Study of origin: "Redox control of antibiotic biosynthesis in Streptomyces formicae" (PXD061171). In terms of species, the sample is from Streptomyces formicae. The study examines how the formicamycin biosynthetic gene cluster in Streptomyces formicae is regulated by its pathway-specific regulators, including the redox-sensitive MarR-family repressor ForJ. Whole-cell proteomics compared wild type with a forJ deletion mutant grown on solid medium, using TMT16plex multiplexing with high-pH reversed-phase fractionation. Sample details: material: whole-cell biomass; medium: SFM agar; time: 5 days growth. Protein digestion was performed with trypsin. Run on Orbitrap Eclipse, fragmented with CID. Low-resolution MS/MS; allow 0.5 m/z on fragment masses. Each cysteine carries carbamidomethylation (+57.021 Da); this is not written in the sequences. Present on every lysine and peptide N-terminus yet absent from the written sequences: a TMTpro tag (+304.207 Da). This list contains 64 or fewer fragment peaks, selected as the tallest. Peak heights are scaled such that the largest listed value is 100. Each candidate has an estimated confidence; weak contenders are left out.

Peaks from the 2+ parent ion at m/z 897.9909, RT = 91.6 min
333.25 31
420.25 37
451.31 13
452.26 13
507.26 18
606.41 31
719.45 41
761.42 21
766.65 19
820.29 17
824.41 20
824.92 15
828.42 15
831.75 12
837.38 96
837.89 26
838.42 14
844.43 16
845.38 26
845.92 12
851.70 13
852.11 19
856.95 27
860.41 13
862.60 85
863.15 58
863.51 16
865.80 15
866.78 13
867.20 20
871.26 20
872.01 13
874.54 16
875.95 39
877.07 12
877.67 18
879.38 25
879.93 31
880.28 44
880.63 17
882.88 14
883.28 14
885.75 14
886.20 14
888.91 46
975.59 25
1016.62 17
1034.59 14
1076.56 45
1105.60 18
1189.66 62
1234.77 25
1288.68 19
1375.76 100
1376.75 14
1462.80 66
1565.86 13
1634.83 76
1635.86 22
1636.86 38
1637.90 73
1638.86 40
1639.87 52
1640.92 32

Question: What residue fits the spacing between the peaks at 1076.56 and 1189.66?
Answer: The gap comes to 113.10. The residue that fits is leucine or isoleucine (L/I), residue mass 113.08.

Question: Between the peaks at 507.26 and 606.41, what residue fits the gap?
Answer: The peaks are 99.15 apart, matching valine (V) with residue mass 99.07.

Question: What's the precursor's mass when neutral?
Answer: The calculation (m/z − 1.00728) × 2 returns 1793.967 Da.

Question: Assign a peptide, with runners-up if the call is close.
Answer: DSVITTLAELDSAR (prob. 99%)

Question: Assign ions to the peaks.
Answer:
333.25 → y3
761.42 → y7
874.54 → y8
975.59 → y9
1076.56 → y10
1189.66 → y11
1288.68 → y12
1375.76 → y13
420.25 → b1
507.26 → b2
606.41 → b3
719.45 → b4
1034.59 → b7
1105.60 → b8
1234.77 → b9
1462.80 → b11
1016.62 → b7-H2O
888.91 → p-H2O^2+
1376.75 → y13 13C

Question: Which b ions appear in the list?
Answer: b1, b2, b3, b4, b7, b8, b9 and b11.

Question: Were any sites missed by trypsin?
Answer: None.

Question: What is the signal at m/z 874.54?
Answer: The peak at m/z 874.54 is y8: the last 8 residues (LAELDSAR), charge 1+.

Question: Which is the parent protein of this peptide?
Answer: NACHT domain-containing protein (KY5_1573, A0A291Q4E5), residues 524 to 537.